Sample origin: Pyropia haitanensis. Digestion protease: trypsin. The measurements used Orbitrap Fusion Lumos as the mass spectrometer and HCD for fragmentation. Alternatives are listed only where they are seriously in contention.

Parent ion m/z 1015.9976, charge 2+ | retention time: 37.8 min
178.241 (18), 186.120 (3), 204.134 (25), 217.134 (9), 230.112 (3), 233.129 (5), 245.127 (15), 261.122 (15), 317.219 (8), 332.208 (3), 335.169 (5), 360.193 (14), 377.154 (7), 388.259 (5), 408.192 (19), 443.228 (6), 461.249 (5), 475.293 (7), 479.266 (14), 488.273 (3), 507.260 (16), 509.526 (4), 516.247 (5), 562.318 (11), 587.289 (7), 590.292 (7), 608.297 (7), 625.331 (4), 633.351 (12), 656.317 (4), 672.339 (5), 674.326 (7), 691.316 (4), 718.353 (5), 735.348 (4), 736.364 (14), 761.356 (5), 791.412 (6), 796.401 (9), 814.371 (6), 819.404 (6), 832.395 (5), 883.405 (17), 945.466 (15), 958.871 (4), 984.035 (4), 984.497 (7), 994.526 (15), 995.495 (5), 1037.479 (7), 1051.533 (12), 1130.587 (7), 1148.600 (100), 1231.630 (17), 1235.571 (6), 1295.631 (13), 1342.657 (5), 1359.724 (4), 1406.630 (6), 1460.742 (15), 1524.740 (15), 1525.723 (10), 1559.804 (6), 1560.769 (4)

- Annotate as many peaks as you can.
  y2+: 204.134
a2+: 217.134
TQ internal: 230.112
PY-CO internal: 233.129
b2+: 245.127
PY internal: 261.122
y3+: 317.219
PYV internal: 360.193
y4+: 388.259
b3+: 408.192
y5+: 475.293
a4+: 479.266
b4+: 507.260
PGPTY internal: 516.247
y6+: 562.318
b5-H2O+: 590.292
b5+: 608.297
y7+: 633.351
b6-H2O+: 718.353
b6+: 736.364
b7-CH4SO+: 819.404
b7+: 883.405
y10+: 994.526
b9+: 1037.479
y11+: 1051.533
y12-H2O+: 1130.587
y12+: 1148.600
y13-CH4SO+: 1231.630
b11+: 1235.571
y13+: 1295.631
y15-CH4SO+: 1460.742
y15+: 1524.740
y16-CH4SO+: 1559.804

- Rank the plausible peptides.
  FPYVTQM(ox)PGPTYASSAIGK
Estimated confidence: secure

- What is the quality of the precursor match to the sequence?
  -0.6 ppm, based on a calculated m/z of 1015.9982.